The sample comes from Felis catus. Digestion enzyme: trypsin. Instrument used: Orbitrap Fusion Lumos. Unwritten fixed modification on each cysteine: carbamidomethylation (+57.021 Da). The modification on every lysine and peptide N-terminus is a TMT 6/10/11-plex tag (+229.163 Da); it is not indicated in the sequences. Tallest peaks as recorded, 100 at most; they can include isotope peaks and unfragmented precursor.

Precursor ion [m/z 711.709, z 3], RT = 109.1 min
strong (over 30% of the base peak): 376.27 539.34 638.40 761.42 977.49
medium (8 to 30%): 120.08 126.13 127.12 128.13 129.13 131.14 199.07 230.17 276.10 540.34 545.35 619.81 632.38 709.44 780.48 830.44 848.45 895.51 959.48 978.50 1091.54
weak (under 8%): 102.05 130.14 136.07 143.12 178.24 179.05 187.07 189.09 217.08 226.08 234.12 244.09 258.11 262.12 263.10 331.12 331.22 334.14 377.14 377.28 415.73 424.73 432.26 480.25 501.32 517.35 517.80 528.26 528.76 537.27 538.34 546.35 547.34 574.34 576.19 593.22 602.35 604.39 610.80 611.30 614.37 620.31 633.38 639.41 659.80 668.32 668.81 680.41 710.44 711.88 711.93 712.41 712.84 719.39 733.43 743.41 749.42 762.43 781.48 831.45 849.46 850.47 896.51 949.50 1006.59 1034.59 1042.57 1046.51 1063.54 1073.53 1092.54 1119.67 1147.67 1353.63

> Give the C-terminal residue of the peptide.
Lysine, symbol K.

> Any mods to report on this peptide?
None to report.

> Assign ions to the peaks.
539.34 y2, 638.40 y3, 761.42 b5, 376.27 y1, 977.49 b7, 545.35 b3, 1091.54 b8, 709.44 y4, 848.45 b6, 120.08 imm. F, 632.38 b4, 128.13 tag reporter, 129.13 tag reporter, 540.34 y2 isotope, 895.51 y6, 230.17 cleaved tag, 780.48 y5, 126.13 tag reporter, 131.14 tag reporter, 830.44 b6-H2O, 959.48 b7-H2O, 978.50 b7 isotope, 199.07 int SE-H2O, 127.12 tag reporter, 432.26 b2, 1092.54 b8 isotope, 130.14 tag reporter, 762.43 b5 isotope, 639.41 y3 isotope, 849.46 b6 isotope, 710.44 y4 isotope, 743.41 b5-H2O, 102.05 imm. E, 949.50 a7, 262.12 int NF, 377.14 int NFD, 217.08 int SE, 263.10 int FD, 136.07 imm. Y, 1353.63 b10, 614.37 b4-H2O, 331.12 int SEN, 334.14 int FDA, 234.12 int NF-CO, 733.43 a5, 850.47 b6 2nd isotope, 226.08 int EN-H2O, 781.48 y5 isotope, 187.07 int DA, 1073.53 b8-H2O, 377.28 y1 isotope, 1063.54 a8, 331.22 b1, 1042.57 y7, 831.45 b6-H2O isotope, 546.35 b3 isotope, 633.38 b4 isotope, 244.09 int EN, 604.39 a4, 189.09 int SE-CO, 517.35 a3, 896.51 y6 isotope, 258.11 int DAA

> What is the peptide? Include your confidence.
TTLSESENFDAAVYK
Match probability: 99%
Competing matches: nothing close

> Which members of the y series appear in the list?
y1, y2, y3, y4, y5, y6 and y7.